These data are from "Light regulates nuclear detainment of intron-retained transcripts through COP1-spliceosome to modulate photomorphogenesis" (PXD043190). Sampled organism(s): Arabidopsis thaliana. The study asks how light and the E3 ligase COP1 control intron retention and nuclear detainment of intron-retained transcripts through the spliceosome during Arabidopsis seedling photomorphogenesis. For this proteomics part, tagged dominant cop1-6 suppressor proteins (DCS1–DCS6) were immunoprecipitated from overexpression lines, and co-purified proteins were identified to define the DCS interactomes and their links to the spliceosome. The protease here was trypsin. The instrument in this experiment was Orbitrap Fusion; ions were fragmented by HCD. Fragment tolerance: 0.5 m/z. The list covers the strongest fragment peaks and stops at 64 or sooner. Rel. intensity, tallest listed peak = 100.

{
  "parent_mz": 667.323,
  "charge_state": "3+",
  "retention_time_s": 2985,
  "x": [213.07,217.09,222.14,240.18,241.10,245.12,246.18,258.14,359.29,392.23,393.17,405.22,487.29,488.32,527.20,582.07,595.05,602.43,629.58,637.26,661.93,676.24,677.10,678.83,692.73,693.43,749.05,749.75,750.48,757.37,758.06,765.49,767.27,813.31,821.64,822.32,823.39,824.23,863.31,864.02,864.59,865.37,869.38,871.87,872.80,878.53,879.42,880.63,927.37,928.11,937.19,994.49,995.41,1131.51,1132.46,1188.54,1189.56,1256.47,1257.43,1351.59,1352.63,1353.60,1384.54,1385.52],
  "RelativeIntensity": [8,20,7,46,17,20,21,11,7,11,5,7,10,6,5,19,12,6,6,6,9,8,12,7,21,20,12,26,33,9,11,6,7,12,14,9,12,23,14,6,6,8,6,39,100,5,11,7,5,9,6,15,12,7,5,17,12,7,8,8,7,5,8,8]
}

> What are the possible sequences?
KEPFFYGHDNYDQLVK
Confidence: confident

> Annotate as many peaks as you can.
240.18	b2-18
871.87	y14^2
749.75	y12^2
246.18	y2
1188.54	y10
994.49	y8
821.64	b13^2
595.05	y10^2
1189.56	y10 iso1
995.41	y8 iso1
823.39	y13^2
258.14	b2
879.42	y7
487.29	y4
757.37	b12^2
1351.59	y11
676.24	y11^2
359.29	y3
1352.63	y11 iso1
1131.51	y9
602.43	y5
869.38	b7
765.49	y6
1132.46	y9 iso1

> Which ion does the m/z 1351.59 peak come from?
The signal at m/z 1351.59 is annotated y11: the last 11 residues (YGHDNYDQLVK), charge 1+.

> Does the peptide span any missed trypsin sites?
Total missed: 1 (after K1).

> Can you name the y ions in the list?
y2, y3, y4, y5, y6, y7, y8, y9, y10, y11, y12, y13 and y14.

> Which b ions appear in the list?
b2, b7, b12 and b13.